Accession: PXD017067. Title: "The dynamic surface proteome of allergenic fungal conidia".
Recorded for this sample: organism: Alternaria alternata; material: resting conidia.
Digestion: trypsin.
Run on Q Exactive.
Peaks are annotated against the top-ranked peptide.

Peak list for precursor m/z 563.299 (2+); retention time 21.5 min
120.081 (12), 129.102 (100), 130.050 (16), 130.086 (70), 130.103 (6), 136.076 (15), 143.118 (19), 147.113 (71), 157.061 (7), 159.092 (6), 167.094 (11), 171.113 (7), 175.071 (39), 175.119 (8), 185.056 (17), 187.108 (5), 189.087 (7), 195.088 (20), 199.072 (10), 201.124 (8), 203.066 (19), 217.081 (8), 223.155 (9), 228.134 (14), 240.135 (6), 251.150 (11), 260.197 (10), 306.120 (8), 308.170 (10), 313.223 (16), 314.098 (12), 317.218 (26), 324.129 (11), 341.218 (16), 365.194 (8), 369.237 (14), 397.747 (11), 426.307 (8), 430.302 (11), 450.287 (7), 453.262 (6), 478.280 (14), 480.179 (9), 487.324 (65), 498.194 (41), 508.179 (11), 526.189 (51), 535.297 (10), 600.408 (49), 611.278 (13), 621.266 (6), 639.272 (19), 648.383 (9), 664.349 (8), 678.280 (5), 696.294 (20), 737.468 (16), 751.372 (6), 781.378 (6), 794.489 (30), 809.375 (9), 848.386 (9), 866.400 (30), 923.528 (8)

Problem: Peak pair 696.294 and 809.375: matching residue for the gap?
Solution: The match is leucine or isoleucine (L/I): gap 113.081, residue mass 113.084.

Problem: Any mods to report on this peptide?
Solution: No, none to report.

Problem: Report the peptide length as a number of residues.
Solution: The peptide has 11 residues.

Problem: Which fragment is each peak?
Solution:
  147.113 y1+
  260.197 y2+
  317.218 y3+
  430.302 y4+
  487.324 y5+
  600.408 y6+
  737.468 y7+
  369.237 y7++
  794.489 y8+
  397.747 y8++
  923.528 y9+
  203.066 b2+
  526.189 b5+
  639.272 b6+
  696.294 b7+
  809.375 b8+
  866.400 b9+
  129.102 y1-H2O+
  130.086 y1-NH3+
  453.262 y9-H2O++
  185.056 b2-H2O+
  314.098 b3-H2O+
  508.179 b5-H2O+
  621.266 b6-H2O+
  678.280 b7-H2O+
  848.386 b9-H2O+
  175.071 a2+
  498.194 a5+
  611.278 a6+
  781.378 a8+
  143.118 internal IG-CO
  167.094 internal GH-CO
  171.113 internal IG
  189.087 internal SE-CO
  195.088 internal GH
  199.072 internal SE-H2O
  217.081 internal SE
  223.155 internal HI-CO
  228.134 internal GLG
  251.150 internal HI
  306.120 internal EGH-H2O
  308.170 internal GHI
  324.129 internal EGH
  341.218 internal IGLG
  365.194 internal GHIG

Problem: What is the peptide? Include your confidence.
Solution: DSEGHIGLGIK (confidence 99%)